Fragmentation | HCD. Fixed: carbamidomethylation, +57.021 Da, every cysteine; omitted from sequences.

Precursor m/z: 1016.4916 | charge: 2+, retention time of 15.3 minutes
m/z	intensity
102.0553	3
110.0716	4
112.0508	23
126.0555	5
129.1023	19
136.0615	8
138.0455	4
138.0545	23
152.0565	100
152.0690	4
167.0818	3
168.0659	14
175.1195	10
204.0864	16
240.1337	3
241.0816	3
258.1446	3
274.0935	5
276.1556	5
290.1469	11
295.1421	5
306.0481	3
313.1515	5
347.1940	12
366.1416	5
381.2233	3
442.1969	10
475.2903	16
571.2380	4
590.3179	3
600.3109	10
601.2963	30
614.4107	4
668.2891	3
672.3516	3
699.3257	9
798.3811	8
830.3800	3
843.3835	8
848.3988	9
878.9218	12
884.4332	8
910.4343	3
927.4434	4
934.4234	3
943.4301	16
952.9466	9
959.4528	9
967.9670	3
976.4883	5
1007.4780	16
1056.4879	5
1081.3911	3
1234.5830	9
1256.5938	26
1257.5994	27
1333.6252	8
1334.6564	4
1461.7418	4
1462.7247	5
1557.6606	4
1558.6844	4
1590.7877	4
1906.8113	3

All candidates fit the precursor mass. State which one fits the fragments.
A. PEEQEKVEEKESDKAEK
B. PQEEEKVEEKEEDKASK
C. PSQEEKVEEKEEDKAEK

C
Totals of matched b and y ions: 9 for A, 2 for B and 19 for C.

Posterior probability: 99%
Fragment annotation: 102.06 imm(E), 129.10 y1-H2O+, 167.08 b2-H2O+, 258.14 y2-H2O+, 276.16 y2+, 295.14 b3-H2O+, 313.15 b3+, 347.19 y3+, 442.20 b4+, 475.29 y4+, 571.24 b5+, 590.32 y5+, 699.33 b6+, 830.38 y7-H2O+, 843.38 b14++, 848.40 y7+, 878.92 b15++, 927.44 b8+, 934.42 b16-H2O++, 943.43 b16++, 959.45 y8-NH3+, 967.97 y16++, 976.49 y8+, 1007.48 prec-H2O++, 1056.49 b9+, 1234.58 y10+, 1461.74 y12+, 1590.79 y13+